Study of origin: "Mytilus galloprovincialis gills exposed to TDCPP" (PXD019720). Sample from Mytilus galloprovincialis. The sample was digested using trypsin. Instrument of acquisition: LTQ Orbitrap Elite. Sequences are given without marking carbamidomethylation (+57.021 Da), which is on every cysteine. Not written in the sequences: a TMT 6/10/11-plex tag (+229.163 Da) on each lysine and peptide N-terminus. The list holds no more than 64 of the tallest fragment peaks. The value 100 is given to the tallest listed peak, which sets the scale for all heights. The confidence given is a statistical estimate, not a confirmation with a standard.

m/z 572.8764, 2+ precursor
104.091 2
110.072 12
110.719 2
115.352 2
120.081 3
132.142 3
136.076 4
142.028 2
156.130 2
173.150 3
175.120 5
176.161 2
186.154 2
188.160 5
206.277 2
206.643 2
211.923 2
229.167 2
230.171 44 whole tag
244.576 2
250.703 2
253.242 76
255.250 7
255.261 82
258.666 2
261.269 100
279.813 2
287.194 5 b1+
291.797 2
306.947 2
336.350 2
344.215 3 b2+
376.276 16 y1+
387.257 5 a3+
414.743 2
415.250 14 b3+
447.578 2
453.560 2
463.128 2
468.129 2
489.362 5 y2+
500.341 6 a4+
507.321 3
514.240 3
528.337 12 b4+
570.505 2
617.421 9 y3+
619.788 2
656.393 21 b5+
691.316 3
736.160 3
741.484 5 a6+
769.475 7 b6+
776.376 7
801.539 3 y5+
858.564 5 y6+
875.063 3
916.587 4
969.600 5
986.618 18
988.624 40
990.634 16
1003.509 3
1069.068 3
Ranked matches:
  GGAIQIK	high, 99%
Modifications: only the fixed ones
Formula: C46[13C]8H95N11[15N]2O13
Monoisotopic mass: 1143.7381 Da
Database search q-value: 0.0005
Measured neutral mass: 1143.738 Da